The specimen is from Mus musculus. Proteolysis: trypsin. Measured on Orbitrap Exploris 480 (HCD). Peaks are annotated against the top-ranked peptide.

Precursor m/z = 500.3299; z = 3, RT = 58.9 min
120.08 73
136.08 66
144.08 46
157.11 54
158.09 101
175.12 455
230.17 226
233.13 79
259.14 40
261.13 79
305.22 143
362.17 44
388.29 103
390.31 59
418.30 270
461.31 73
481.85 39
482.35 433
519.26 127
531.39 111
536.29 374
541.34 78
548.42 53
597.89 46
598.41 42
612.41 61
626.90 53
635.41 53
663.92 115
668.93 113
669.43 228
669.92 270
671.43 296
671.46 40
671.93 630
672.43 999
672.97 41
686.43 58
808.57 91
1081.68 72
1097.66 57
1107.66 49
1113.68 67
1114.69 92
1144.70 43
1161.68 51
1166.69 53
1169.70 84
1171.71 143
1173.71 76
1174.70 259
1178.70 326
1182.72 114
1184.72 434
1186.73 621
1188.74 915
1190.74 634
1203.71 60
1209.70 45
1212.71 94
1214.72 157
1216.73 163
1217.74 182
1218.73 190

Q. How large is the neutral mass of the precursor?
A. First m/z − 1.00728, then × 3: 1497.968 Da.

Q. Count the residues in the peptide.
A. Peptide length = 7 residues.

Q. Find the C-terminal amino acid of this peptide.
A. The residue is arginine (R).

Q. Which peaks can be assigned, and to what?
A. y1 +R at 175.12, y4 +PYT at 536.29, y6 +IK(+304.21) at 1081.68, y6²⁺ at 541.34, b1 +(+304.21)-L at 418.30, b2 +I at 531.39, b3²⁺ +K(+304.21) at 482.35, b5²⁺ +PY at 612.41, y1-H2O at 157.11, y1-NH3 at 158.09, y2-NH3 at 259.14, y4-NH3 at 519.26, a1 at 390.31, imm. Y at 136.08, intact tag at 305.22

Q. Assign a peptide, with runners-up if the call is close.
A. (+304.21)-LIK(+304.21)PYTR
Certainty: confident, 98%

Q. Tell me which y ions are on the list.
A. y1, y4 and y6.